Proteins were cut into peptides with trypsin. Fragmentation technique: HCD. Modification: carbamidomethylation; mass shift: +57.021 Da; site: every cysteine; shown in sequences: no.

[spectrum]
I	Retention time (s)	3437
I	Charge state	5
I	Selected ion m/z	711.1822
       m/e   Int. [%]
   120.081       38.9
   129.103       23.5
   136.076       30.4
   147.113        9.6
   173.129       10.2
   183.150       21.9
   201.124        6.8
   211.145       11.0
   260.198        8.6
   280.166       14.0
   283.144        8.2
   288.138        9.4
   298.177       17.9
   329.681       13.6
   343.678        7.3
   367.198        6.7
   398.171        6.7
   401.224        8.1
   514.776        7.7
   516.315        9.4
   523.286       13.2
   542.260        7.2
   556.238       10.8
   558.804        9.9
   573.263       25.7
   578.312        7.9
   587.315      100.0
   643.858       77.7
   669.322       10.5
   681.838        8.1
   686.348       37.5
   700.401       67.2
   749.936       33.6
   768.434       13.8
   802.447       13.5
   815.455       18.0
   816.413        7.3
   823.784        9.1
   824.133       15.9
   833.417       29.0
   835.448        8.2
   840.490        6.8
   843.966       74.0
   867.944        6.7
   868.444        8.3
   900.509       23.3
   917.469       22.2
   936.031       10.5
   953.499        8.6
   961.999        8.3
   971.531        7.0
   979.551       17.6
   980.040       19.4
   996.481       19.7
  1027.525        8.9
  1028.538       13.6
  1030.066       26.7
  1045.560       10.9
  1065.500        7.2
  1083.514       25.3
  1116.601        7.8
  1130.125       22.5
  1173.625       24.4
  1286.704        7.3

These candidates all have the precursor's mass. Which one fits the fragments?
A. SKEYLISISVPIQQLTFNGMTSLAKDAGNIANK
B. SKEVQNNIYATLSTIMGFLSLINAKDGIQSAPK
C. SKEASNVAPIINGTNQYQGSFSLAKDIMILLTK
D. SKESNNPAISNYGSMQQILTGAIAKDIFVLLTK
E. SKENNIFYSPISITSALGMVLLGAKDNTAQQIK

SKENNIFYSPISITSALGMVLLGAKDNTAQQIK, labeled E. How many b and y ions does each candidate match? 3 for A, 5 for B, 1 for C, 1 for D and 31 for E.

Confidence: 0.99
Ion assignments:
587.315 y_11++
643.858 y_12++
843.966 y_16++
700.401 y_13++
120.081 imm(F)
686.348 b_6+
749.936 y_14++
136.076 imm(Y)
833.417 b_7+
1030.066 y_20++
573.263 b_5+
1083.514 b_9+
1173.625 y_11+
129.103 y_1-H2O+
900.509 y_17++
1130.125 y_22++
917.469 y_8+
183.150 int. PI-CO
996.481 b_8+
815.455 y_15++
298.177 int. SPI
979.551 y_19++
280.166 int. SPI-H2O
1028.538 y_9-NH3+
802.447 y_7+
523.286 y_9++
211.145 int. PI
1045.560 y_9+
556.238 b_5-NH3+
936.031 y_18++
669.322 b_6-NH3+
173.129 int. IS-CO
558.804 y_10++
147.113 y_1+
516.315 y_4+
288.138 int. GMV
1027.525 b_19++
260.198 y_2+
868.444 b_16-H2O++ isotope
961.999 b_18++
835.448 y_16-NH3++
401.224 int. LGMV
681.838 b_12-H2O++
578.312 y_11-H2O++
1116.601 y_10+
514.776 y_9-NH3++
343.678 b_6++
1286.704 y_12+
1065.500 b_9-H2O+
542.260 b_9++
201.124 int. IS
867.944 b_16-H2O++
398.171 int. FYS